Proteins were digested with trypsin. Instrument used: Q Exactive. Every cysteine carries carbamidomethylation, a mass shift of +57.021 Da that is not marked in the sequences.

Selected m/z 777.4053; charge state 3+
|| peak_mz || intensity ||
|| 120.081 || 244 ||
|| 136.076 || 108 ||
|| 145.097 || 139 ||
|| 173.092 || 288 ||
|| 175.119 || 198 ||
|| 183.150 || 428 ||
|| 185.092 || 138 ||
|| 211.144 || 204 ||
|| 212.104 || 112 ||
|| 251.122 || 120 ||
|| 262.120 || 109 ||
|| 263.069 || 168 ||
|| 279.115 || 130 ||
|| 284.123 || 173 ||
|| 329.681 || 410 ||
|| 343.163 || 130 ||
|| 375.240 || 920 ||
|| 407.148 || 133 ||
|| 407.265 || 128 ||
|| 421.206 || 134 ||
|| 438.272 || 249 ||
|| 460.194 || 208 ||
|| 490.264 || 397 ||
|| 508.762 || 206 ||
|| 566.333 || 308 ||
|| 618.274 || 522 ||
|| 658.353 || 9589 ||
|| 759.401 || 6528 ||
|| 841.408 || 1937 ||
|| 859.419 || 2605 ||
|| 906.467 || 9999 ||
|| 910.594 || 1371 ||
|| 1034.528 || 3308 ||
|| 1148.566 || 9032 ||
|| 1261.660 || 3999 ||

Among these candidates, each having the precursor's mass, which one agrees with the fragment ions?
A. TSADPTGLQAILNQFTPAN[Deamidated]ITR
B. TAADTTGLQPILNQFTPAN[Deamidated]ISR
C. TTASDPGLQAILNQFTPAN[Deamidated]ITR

Result: B, TAADTTGLQPILNQFTPAN[Deamidated]ISR. Series b and y, matched ions: 1 for A, 13 for B and 1 for C.

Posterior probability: 98%
Identified fragments:
  175.119 y1
  375.240 y3
  490.264 y4
  658.353 y6
  329.681 y6++
  759.401 y7
  906.467 y8
  1034.528 y9
  1148.566 y10
  1261.660 y11
  173.092 b2
  618.274 b7
  859.419 b9
  508.762 y9-H2O++
  841.408 b9-H2O
  145.097 a2
  183.150 PI-CO internal
  211.144 PI internal
  284.123 PAN[Deamidated] internal
  438.272 PILN internal
  566.333 PILNQ internal
  120.081 imm(F)